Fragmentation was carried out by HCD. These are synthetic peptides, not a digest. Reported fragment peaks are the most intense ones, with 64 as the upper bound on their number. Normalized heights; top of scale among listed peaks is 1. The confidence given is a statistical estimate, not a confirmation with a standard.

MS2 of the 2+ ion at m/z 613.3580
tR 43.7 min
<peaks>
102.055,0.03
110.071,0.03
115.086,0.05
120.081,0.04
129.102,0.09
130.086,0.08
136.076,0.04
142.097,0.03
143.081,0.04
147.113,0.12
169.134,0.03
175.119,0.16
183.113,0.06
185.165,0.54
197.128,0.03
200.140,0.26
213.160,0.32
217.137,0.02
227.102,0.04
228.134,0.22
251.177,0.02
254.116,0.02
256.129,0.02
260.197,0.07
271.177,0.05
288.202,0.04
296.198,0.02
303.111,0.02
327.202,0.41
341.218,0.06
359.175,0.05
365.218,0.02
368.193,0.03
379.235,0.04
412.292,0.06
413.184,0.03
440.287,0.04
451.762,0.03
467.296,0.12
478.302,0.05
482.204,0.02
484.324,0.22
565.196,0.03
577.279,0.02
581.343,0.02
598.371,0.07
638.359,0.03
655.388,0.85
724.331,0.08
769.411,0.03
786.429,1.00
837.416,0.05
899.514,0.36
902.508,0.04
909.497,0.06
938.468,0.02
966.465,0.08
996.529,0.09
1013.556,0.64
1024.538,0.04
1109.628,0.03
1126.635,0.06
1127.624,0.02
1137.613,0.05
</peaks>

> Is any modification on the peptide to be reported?
None.

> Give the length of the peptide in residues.
Its length is 11 residues.

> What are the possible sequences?
VLNLMGNPVIR (high, 99%)

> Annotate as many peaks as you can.
169.134  int(PV-CO)
175.119  y1
185.165  a2
197.128  int(PV)
200.140  int(LN-CO)
213.160  b2
228.134  int(LN)
271.177  y2-NH3
288.202  y2
303.111  int(MGN)
327.202  b3
341.218  int(LNL)
359.175  int(NLM)
368.193  int(GNPV)
412.292  a4
440.287  b4
467.296  y4-NH3
484.324  y4
581.343  y5-NH3
598.371  y5
638.359  y6-NH3
655.388  y6
786.429  y7
899.514  y8
996.529  y9-NH3
1013.556  y9
1126.635  y10

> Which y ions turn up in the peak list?
y1, y2, y4, y5, y6, y7, y8, y9 and y10.